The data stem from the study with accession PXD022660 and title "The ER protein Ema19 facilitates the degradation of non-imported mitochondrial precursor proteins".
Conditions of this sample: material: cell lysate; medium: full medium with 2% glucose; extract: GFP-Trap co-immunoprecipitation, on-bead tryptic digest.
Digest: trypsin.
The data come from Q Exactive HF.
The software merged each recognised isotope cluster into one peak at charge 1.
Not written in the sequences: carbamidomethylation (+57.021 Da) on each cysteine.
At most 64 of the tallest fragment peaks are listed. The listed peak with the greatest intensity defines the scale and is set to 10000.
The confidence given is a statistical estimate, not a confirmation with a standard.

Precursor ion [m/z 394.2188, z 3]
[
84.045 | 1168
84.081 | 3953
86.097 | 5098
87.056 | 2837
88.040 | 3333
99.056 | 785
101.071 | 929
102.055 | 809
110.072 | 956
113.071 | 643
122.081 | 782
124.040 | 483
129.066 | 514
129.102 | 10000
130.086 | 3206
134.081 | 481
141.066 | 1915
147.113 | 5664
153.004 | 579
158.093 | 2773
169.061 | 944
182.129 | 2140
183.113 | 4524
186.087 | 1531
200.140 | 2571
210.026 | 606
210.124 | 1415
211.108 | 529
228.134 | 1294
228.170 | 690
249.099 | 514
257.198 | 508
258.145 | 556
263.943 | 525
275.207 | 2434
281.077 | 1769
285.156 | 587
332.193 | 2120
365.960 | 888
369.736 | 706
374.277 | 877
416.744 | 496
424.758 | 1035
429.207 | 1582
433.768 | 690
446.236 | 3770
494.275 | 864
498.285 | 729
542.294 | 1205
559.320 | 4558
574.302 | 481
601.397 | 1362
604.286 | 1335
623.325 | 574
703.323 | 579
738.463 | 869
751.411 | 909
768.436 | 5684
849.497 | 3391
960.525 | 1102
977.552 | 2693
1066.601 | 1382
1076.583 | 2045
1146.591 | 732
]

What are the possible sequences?
NAEQHNLVKK
Conf.: confident

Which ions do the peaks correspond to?
84.045 (imm E-H2O), 84.081 (imm K-NH3), 86.097 (imm L/I), 87.056 (a(1)), 101.071 (imm Q), 102.055 (imm E), 110.072 (imm H), 129.102 (y(1)-H2O), 130.086 (y(1)-NH3), 147.113 (y(1)), 158.093 (a(2)), 169.061 (b(2)-NH3), 186.087 (b(2)), 257.198 (y(2)-H2O), 275.207 (y(2)), 369.736 (y(6)++), 374.277 (y(3)), 433.768 (y(7)++), 498.285 (y(8)++), 738.463 (y(6)), 849.497 (y(7)-NH3), 977.552 (y(8)-H2O), 1066.601 (y(9))

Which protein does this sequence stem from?
Small ribosomal subunit protein uS10 (RPS20, P38701, Saccharomyces cerevisiae), residues 44 to 53.

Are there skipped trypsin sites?
1 in total, after K9.